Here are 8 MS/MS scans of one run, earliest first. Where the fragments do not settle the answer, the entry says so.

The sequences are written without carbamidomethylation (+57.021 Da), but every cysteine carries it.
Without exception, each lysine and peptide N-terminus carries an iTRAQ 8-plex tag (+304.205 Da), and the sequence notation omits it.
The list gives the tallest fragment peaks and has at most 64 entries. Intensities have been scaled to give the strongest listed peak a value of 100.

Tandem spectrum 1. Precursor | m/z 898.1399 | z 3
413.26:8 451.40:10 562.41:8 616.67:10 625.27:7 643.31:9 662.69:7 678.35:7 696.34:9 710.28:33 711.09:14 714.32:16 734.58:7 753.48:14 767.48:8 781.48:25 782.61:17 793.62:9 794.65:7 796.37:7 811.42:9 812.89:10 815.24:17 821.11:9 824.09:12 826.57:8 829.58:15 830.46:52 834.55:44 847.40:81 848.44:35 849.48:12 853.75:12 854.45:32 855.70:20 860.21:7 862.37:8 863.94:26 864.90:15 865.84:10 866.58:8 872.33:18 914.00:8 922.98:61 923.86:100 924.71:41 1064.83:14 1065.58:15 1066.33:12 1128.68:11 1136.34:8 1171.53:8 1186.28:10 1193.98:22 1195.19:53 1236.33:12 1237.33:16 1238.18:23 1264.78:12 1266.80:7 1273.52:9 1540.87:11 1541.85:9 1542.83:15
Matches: no peptide assigned

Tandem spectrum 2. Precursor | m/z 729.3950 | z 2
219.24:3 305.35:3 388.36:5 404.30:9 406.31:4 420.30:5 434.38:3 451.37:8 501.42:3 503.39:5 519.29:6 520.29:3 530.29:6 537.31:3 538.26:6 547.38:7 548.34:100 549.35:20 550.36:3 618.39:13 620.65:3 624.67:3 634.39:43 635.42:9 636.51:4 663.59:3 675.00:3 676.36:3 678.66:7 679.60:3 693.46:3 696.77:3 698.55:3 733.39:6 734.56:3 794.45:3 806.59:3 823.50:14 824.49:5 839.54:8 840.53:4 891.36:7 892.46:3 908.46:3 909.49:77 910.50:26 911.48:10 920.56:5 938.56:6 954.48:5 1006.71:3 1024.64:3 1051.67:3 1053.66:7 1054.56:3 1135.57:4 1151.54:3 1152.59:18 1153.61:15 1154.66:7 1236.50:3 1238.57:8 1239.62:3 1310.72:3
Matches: unidentified

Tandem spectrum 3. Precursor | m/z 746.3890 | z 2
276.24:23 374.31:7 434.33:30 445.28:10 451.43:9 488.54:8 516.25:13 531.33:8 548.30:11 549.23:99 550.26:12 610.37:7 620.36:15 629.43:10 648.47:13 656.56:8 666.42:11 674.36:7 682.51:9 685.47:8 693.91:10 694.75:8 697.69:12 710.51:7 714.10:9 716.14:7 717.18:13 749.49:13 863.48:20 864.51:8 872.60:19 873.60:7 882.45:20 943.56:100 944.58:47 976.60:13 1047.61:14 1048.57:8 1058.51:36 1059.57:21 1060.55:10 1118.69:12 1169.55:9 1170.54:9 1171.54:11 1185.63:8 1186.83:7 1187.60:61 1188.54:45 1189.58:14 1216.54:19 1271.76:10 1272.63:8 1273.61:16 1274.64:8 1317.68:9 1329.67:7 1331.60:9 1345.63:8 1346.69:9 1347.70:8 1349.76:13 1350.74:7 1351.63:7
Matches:
* EDAENLAAAQR, 99%
Annotated peaks:
276.24 23 none
374.31 7 y3
434.33 30 b1
445.28 10 y4
451.43 9 none
488.54 8 none
516.25 13 y5
531.33 8 b2-H2O
548.30 11 none
549.23 99 b2
550.26 12 b2 13C
610.37 7 none
620.36 15 b3
629.43 10 y6
648.47 13 none
656.56 8 none
666.42 11 none
674.36 7 none
682.51 9 none
685.47 8 none
693.91 10 none
694.75 8 none
697.69 12 none
710.51 7 none
714.10 9 none
716.14 7 none
717.18 13 none
749.49 13 b4
863.48 20 b5
864.51 8 b5 13C
872.60 19 y8
873.60 7 y8 13C
882.45 20 none
943.56 100 y9
944.58 47 y9 13C
976.60 13 b6
1047.61 14 b7
1048.57 8 b7 13C
1058.51 36 y10
1059.57 21 y10 13C
1060.55 10 none
1118.69 12 b8
1169.55 9 none
1170.54 9 none
1171.54 11 b9-H2O
1185.63 8 none
1186.83 7 none
1187.60 61 none
1188.54 45 none
1189.58 14 none
1216.54 19 none
1271.76 10 none
1272.63 8 none
1273.61 16 none
1274.64 8 none
1317.68 9 b10
1329.67 7 none
1331.60 9 none
1345.63 8 none
1346.69 9 none
1347.70 8 none
1349.76 13 none
1350.74 7 none
1351.63 7 none

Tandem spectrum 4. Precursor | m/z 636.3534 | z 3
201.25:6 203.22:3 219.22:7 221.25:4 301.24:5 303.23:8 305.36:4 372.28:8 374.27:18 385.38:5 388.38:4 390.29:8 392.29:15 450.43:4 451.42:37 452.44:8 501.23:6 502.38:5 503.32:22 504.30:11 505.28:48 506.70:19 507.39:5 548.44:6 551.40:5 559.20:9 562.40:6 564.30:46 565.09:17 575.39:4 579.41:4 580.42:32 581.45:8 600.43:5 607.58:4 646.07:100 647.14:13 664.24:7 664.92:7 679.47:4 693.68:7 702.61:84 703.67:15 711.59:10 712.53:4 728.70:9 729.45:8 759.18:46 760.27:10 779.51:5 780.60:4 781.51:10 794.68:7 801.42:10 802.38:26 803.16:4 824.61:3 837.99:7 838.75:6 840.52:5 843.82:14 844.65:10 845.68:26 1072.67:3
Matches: no reliable match

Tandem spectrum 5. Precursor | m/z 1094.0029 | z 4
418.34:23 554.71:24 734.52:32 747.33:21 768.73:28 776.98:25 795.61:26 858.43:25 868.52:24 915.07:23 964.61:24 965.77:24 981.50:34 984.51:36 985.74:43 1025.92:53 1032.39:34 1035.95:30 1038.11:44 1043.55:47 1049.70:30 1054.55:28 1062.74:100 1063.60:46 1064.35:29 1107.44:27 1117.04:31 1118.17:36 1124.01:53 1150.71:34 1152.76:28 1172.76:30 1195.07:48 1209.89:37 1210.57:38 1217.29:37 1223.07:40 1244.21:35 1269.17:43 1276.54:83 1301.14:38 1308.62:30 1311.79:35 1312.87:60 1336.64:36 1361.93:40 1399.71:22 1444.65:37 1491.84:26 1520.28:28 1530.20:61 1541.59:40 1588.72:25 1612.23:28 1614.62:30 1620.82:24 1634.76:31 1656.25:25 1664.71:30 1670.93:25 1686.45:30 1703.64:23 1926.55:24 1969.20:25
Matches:
* LSGQM[Oxidation]FSTGSGNTYAYGVM[Oxidation]DSGYRQDLSPEEAYDLAR, 90%
Annotated peaks:
418.34 23 b1
554.71 24 none
734.52 32 none
747.33 21 none
768.73 28 none
776.98 25 none
795.61 26 none
858.43 25 none
868.52 24 none
915.07 23 none
964.61 24 none
965.77 24 none
981.50 34 none
984.51 36 b6
985.74 43 y17^2
1025.92 53 none
1032.39 34 none
1035.95 30 none
1038.11 44 none
1043.55 47 none
1049.70 30 none
1054.55 28 b7-NH3
1062.74 100 b18-H2O^2
1063.60 46 none
1064.35 29 none
1107.44 27 y19-H2O^2
1117.04 31 none
1118.17 36 none
1124.01 53 none
1150.71 34 y10
1152.76 28 none
1172.76 30 b8
1195.07 48 none
1209.89 37 none
1210.57 38 none
1217.29 37 none
1223.07 40 none
1244.21 35 none
1269.17 43 none
1276.54 83 y22^2
1301.14 38 none
1308.62 30 none
1311.79 35 y23^2
1312.87 60 none
1336.64 36 none
1361.93 40 none
1399.71 22 none
1444.65 37 none
1491.84 26 y26-H2O^2
1520.28 28 y27-H2O^2
1530.20 61 none
1541.59 40 none
1588.72 25 b13
1612.23 28 b27^2
1614.62 30 none
1620.82 24 none
1634.76 31 none
1656.25 25 b28^2
1664.71 30 none
1670.93 25 none
1686.45 30 none
1703.64 23 none
1926.55 24 none
1969.20 25 none

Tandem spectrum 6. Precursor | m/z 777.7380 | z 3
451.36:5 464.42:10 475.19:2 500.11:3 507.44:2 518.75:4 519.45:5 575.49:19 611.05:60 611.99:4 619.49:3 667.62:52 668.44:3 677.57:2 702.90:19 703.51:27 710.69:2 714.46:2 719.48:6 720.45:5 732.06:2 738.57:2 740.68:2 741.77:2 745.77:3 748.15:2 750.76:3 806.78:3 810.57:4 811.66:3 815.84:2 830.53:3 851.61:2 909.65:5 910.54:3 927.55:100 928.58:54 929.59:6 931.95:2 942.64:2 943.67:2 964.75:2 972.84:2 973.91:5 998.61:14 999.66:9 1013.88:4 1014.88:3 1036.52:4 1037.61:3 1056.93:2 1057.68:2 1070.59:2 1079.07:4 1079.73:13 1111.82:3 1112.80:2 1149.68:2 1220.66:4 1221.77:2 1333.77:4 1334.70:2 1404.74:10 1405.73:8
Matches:
* GSGDVCGVLALAPGANLGDGAR, 90%
Annotated peaks:
451.36 5 none
464.42 10 y10^2
475.19 2 none
500.11 3 none
507.44 2 none
518.75 4 none
519.45 5 none
575.49 19 b9^2
611.05 60 b10^2
611.99 4 none
619.49 3 none
667.62 52 b11^2
668.44 3 none
677.57 2 none
702.90 19 b12^2
703.51 27 none
710.69 2 none
714.46 2 none
719.48 6 none
720.45 5 none
732.06 2 none
738.57 2 none
740.68 2 none
741.77 2 none
745.77 3 none
748.15 2 none
750.76 3 none
806.78 3 none
810.57 4 none
811.66 3 none
815.84 2 none
830.53 3 y9
851.61 2 none
909.65 5 none
910.54 3 none
927.55 100 y10
928.58 54 y10 13C
929.59 6 none
931.95 2 none
942.64 2 none
943.67 2 none
964.75 2 none
972.84 2 none
973.91 5 none
998.61 14 y11
999.66 9 y11 13C
1013.88 4 none
1014.88 3 none
1036.52 4 b8
1037.61 3 b8 13C
1056.93 2 none
1057.68 2 none
1070.59 2 none
1079.07 4 b21^2
1079.73 13 none
1111.82 3 none
1112.80 2 none
1149.68 2 b9
1220.66 4 b10
1221.77 2 b10 13C
1333.77 4 b11
1334.70 2 b11 13C
1404.74 10 b12
1405.73 8 b12 13C

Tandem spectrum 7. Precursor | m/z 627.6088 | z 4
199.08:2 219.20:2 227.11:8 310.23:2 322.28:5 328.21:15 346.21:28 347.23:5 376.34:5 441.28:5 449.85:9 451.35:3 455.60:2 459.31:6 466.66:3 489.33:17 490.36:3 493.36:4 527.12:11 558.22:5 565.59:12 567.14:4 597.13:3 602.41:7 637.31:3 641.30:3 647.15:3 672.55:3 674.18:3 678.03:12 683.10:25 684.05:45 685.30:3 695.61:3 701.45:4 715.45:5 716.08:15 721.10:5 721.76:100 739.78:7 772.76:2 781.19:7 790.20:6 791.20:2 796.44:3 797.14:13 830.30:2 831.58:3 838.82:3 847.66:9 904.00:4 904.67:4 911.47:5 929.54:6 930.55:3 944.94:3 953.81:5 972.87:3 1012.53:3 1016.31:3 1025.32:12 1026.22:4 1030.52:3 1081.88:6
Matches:
* AILNDTKLTDINQLPET, 99%
Annotated peaks:
199.08 2 none
219.20 2 none
227.11 8 none
310.23 2 none
322.28 5 none
328.21 15 y3-H2O
346.21 28 y3
347.23 5 none
376.34 5 b1
441.28 5 y4-H2O
449.85 9 none
451.35 3 none
455.60 2 none
459.31 6 y4
466.66 3 none
489.33 17 b2
490.36 3 b2 13C
493.36 4 none
527.12 11 none
558.22 5 none
565.59 12 none
567.14 4 none
597.13 3 none
602.41 7 b3
637.31 3 none
641.30 3 none
647.15 3 none
672.55 3 none
674.18 3 none
678.03 12 none
683.10 25 b7^2
684.05 45 none
685.30 3 none
695.61 3 none
701.45 4 y6
715.45 5 none
716.08 15 none
721.10 5 none
721.76 100 none
739.78 7 none
772.76 2 none
781.19 7 none
790.20 6 b9^2
791.20 2 none
796.44 3 y7-H2O
797.14 13 none
830.30 2 none
831.58 3 b5
838.82 3 none
847.66 9 b10^2
904.00 4 none
904.67 4 none
911.47 5 y8-H2O
929.54 6 y8
930.55 3 y8 13C
944.94 3 none
953.81 5 none
972.87 3 none
1012.53 3 y9-H2O
1016.31 3 none
1025.32 12 b13^2
1026.22 4 none
1030.52 3 y9
1081.88 6 b14^2

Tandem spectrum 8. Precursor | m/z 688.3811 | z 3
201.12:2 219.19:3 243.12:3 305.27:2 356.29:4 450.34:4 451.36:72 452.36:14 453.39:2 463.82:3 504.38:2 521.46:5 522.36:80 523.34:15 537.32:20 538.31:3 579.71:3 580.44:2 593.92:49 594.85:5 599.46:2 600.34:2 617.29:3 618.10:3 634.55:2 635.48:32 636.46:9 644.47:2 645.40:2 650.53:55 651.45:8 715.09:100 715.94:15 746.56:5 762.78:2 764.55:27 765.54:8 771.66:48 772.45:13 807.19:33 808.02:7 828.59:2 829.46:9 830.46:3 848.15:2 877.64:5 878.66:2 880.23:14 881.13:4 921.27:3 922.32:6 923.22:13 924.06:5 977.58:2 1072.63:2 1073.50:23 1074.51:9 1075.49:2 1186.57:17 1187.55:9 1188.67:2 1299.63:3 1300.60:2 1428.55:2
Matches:
* FFDDPM[Oxidation]LLELAK, 99%
Annotated peaks:
201.12 2 none
219.19 3 none
243.12 3 none
305.27 2 none
356.29 4 none
450.34 4 none
451.36 72 y1
452.36 14 none
453.39 2 none
463.82 3 none
504.38 2 y2-H2O
521.46 5 none
522.36 80 y2
523.34 15 y2 13C
537.32 20 b6^2
538.31 3 none
579.71 3 none
580.44 2 none
593.92 49 b7^2
594.85 5 none
599.46 2 b2
600.34 2 none
617.29 3 none
618.10 3 none
634.55 2 none
635.48 32 y3
636.46 9 y3 13C
644.47 2 none
645.40 2 none
650.53 55 b8^2
651.45 8 none
715.09 100 b9^2
715.94 15 none
746.56 5 y4-H2O
762.78 2 none
764.55 27 y4
765.54 8 y4 13C
771.66 48 b10^2
772.45 13 none
807.19 33 b11^2
808.02 7 none
828.59 2 none
829.46 9 b4
830.46 3 b4 13C
848.15 2 none
877.64 5 y5
878.66 2 y5 13C
880.23 14 none
881.13 4 none
921.27 3 none
922.32 6 none
923.22 13 none
924.06 5 none
977.58 2 none
1072.63 2 none
1073.50 23 b6
1074.51 9 b6 13C
1075.49 2 none
1186.57 17 b7
1187.55 9 b7 13C
1188.67 2 none
1299.63 3 b8
1300.60 2 b8 13C
1428.55 2 none

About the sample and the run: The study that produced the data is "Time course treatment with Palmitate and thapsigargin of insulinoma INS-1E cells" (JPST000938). Sample source (organism): Rattus rattus. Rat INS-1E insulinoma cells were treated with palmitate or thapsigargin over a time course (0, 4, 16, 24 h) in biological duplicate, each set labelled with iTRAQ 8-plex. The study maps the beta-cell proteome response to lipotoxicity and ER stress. Sample conditions: material: INS-1E insulinoma cells; strain: INS-1E. The sample was digested using trypsin. Tandem mass spectra were obtained on LTQ Orbitrap Velos by means of CID fragmentation. Fragment tolerance: 0.5 m/z.